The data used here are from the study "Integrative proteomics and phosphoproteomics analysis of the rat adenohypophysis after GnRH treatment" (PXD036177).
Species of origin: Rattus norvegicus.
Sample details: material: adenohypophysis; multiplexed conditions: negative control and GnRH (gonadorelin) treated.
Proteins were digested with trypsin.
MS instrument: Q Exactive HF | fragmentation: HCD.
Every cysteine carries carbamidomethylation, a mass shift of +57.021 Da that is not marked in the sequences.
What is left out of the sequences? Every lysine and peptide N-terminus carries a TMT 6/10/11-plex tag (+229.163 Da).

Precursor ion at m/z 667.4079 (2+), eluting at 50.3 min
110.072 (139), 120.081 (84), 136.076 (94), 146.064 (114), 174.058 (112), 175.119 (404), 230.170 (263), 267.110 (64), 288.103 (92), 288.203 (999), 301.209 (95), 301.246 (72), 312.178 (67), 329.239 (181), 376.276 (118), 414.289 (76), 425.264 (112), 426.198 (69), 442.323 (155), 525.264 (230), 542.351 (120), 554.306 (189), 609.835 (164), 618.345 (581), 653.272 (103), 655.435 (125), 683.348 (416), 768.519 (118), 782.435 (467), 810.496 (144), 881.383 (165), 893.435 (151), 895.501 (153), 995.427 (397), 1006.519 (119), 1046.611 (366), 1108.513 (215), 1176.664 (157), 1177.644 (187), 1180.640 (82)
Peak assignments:
136.076  immonium Y
175.119  y1
230.170  cleaved tag
288.203  y2
301.209  b1
414.289  b2
542.351  b3
655.435  b4
768.519  b5
1046.611  b7
ID: ALQLLYDLR - 0.99
PTMs: only the fixed ones; Calculated monoisotopic mass: 1332.7968 Da; Precursor mass error: +3.3 ppm; Matched intensity: 33%; Bonds covered: 7 of 8; Observed mass: 1332.801 Da